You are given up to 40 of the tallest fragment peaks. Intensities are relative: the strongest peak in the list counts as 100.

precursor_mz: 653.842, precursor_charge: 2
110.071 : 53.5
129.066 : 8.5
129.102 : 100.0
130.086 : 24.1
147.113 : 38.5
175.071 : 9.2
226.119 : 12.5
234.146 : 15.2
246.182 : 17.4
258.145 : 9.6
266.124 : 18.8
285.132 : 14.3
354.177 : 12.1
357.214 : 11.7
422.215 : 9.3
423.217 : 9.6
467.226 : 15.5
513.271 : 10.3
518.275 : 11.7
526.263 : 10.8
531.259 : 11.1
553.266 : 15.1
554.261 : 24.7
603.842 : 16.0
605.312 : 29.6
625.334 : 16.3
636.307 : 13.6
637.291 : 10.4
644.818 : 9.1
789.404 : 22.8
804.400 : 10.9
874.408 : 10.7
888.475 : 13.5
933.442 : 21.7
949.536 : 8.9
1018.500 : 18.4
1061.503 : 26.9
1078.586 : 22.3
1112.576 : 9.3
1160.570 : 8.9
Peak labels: [(129.10, "y1-H2O"), (110.07, "imm(H)"), (147.11, "y1"), (605.31, "b6"), (1061.50, "b10"), (130.09, "y1-NH3"), (789.40, "y7"), (933.44, "b9"), (246.18, "y2"), (467.23, "b9++"), (636.31, "PSHVSQ internal"), (888.48, "y8"), (357.21, "y3-NH3"), (518.28, "b5"), (531.26, "b10++"), (804.40, "b8"), (513.27, "y9++"), (1112.58, "y10"), (1160.57, "b11")]
Possible identities:
1. PPSHVSQAEQVK - 99%
Mods: none; Formula: C56H91N17O19; Theoretical neutral mass: 1305.6677 Da; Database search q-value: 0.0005; Source protein: Calpastatin (Cast, P51125); Protein's organism: Mus musculus; Peptide ends: one end was not made by the enzyme

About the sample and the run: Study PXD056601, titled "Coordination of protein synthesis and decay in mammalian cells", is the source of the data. The sample originates from Mus musculus. Proteins were proteolysed with trypsin. MS/MS on Orbitrap Exploris 480, fragmentation by HCD.